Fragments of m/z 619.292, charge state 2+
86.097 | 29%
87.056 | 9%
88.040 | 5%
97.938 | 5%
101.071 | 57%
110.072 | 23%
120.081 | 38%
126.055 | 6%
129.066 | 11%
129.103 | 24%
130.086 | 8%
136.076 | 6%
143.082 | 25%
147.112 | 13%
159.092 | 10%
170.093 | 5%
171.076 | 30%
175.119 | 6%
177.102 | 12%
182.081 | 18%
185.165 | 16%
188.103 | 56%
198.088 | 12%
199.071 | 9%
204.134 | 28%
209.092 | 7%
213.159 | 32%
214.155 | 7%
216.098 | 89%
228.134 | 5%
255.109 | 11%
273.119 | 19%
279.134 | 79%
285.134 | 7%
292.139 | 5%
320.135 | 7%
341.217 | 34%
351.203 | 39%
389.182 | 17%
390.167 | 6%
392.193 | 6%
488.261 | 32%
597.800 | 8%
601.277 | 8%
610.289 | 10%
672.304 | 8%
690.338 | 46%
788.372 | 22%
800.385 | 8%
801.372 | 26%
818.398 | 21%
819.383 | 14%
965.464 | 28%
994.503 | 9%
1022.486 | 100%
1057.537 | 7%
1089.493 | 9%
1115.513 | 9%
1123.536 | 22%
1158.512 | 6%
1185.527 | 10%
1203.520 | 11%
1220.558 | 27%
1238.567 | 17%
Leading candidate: NTGFQAMHFGK
Est. probability: 99%
Mods: none | Formula: C55H80N16O15S | Intensity explained: 57% | Cleavages seen: 9 of 10 | Source protein: deoxyhypusine synthase (NEMVEDRAFT_v1g172583, A7SNR4) | Species: Nematostella vectensis | Order taken from the database: A6-M7
Explained peaks: y1 +K = 147.112 | y2 +G = 204.134 | y3 +F = 351.203 | y4 +H = 488.261 | y6 +AM = 690.338 | y7 +Q = 818.398 | y8 +F = 965.464 | y9 +G = 1022.486 | y10 +T = 1123.536 | b2 +NT = 216.098 | b3 +G = 273.119 | y1-H2O = 129.103 | y1-NH3 = 130.086 | y7-NH3 = 801.372 | b2-H2O = 198.088 | b2-NH3 = 199.071 | b3-H2O = 255.109 | b6-H2O = 601.277 | a1 = 87.056 | a2 = 188.103 | precursor-H2O^2 = 610.289 | internal-HF = 285.134 | imm Q = 101.071 | imm H = 110.072 | imm F = 120.081

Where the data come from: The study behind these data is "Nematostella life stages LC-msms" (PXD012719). Species: Nematostella vectensis. Peptides were produced with trypsin as the protease. Acquisition instrument: Q Exactive. The peak lists were processed by MaxQuant, which moves fragments of known charge to their 1+ m/z.